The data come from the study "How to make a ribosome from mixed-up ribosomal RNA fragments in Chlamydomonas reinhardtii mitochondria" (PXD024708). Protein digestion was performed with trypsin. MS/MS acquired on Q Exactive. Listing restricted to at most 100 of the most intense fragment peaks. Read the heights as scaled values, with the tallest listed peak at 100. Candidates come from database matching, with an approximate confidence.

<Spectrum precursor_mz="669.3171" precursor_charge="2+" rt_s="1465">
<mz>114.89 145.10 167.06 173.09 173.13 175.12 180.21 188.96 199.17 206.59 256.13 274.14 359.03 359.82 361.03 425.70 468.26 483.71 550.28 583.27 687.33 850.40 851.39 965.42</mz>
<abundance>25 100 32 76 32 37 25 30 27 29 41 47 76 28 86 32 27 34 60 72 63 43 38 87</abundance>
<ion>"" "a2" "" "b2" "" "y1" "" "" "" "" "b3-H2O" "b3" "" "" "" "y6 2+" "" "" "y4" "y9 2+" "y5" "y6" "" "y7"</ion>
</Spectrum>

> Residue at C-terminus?
That is arginine (R).

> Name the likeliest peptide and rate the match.
TATVDYHSC[+57.0215]KR
How sure: 99%